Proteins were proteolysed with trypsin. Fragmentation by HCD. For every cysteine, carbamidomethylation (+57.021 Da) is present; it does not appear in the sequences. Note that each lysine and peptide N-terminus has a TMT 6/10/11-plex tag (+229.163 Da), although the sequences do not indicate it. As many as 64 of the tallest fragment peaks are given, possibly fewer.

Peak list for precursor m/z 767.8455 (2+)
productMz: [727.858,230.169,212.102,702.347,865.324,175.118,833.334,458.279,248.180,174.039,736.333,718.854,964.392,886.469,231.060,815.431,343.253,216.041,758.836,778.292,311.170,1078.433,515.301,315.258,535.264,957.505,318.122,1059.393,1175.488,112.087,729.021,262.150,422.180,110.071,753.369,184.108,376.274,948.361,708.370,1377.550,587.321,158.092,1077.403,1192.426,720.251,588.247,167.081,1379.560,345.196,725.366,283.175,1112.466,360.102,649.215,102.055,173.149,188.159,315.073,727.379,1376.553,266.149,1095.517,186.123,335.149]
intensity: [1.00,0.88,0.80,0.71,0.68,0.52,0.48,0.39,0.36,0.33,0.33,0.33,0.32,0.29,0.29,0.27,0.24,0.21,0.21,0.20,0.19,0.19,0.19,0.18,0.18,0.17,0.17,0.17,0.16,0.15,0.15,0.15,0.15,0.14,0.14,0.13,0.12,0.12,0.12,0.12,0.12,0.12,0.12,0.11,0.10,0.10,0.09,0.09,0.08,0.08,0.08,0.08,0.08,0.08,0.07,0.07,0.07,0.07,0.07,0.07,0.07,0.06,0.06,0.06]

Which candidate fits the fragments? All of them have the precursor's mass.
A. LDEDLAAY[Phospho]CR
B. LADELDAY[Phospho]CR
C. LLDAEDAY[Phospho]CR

It's A: LDEDLAAY[Phospho]CR. Matches among the b and y ions: 15 for A, 7 for B and 7 for C.

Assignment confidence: 0.99
Interpreted peaks:
* 175.12 = y1
* 335.15 = y2
* 649.22 = y4
* 720.25 = y5
* 833.33 = y6
* 948.36 = y7
* 1077.40 = y8
* 1192.43 = y9
* 343.25 = b1
* 458.28 = b2
* 587.32 = b3
* 702.35 = b4
* 815.43 = b5
* 886.47 = b6
* 957.51 = b7
* 158.09 = y1-NH3
* 318.12 = y2-NH3
* 1059.39 = y8-H2O
* 315.26 = a1
* 718.85 = p-H3PO4²⁺
* 758.84 = p-H2O²⁺
* 360.10 = internal DED
* 102.06 = immonium E
* 112.09 = immonium R-NH3
* 216.04 = immonium Y(ph)
* 230.17 = whole tag